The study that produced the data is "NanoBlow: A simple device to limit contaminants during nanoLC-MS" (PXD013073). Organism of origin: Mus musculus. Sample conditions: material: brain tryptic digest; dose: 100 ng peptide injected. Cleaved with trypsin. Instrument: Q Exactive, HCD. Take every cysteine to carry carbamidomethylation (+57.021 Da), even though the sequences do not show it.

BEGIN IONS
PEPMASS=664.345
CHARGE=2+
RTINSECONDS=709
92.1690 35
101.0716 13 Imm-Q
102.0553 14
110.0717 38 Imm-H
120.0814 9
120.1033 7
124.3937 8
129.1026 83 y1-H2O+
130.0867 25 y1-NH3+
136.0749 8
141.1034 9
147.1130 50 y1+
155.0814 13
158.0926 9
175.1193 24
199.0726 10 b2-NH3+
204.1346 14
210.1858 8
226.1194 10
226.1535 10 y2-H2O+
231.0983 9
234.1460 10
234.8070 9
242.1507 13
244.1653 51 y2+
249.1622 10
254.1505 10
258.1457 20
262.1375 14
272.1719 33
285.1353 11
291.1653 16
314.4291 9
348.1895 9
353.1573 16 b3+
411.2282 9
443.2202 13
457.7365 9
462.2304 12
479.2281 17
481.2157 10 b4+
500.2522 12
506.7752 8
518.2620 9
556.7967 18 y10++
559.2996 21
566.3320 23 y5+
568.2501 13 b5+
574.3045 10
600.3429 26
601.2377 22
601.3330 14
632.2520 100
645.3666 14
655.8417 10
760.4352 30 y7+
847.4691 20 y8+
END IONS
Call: SQHQSPPPPQPK
Probability correct: 99%
Modifications: none
Chemical formula: C58H90N18O18
Calculated mass: 1326.6680 Da
Intensity explained: 39%
Cleavages seen: 7 of 11
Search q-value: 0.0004
From protein: Polyadenylate-binding protein-interacting protein 1 (Paip1, F6Y616)
Protein positions: 43-54
Neutral mass: 1326.675 Da